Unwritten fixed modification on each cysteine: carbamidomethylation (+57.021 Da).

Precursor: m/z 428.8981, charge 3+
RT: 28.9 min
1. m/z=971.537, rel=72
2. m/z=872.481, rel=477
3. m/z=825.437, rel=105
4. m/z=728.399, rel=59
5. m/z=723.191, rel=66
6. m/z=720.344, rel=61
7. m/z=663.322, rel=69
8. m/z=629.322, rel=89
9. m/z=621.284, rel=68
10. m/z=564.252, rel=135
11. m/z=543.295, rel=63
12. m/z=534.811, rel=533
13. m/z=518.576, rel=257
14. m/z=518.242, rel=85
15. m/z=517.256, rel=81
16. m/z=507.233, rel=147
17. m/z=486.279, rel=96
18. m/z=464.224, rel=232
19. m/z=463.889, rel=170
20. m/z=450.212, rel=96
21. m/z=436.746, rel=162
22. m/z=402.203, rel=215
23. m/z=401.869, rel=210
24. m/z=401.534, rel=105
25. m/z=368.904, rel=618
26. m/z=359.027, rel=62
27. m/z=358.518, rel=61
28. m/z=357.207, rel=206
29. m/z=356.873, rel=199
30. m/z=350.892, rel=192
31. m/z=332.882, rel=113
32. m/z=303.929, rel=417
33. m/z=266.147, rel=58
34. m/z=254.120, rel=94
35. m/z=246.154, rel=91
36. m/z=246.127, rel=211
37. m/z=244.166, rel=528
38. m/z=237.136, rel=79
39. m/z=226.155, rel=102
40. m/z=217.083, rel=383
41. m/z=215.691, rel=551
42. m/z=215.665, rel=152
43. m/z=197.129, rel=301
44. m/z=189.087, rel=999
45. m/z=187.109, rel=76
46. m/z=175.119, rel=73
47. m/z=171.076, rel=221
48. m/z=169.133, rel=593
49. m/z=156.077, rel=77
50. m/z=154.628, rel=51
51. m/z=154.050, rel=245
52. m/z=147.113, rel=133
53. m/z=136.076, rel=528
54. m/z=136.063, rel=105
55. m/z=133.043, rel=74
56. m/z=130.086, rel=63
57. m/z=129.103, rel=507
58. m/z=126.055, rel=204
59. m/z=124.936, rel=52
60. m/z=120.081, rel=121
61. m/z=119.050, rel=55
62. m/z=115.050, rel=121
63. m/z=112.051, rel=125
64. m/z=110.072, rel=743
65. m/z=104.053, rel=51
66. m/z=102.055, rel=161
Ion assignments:
147.113	y1 +K
244.166	y2 +P
187.109	y3^2+ +E
872.481	y8
436.746	y8^2+
971.537	y9 +V
486.279	y9^2+
534.811	y10^2+ +P
356.873	y10^3+
217.083	b2 +SE
129.103	y1-H2O
130.086	y1-NH3
226.155	y2-H2O
189.087	a2
102.055	immonium E
357.207	y10^3+ 13C
Best match: SEPVSVQKGEPK (99%)
PTMs: none
Monoisotopic mass: 1283.6721 Da
Share of listed intensity explained: 35%
Bond coverage: 6 of 11
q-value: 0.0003
Protein match: PDZ and LIM domain protein 5 (Pdlim5, Q8CI51)
Taxon: Mus musculus

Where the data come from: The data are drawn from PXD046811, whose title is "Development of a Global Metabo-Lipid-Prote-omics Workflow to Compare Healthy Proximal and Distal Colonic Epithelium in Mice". The biological material was derived from Mus musculus. Sample details: genotype: wild type; health: healthy. The sample was digested using trypsin. The instrument was Q Exactive HF-X, and the fragmentation method was HCD.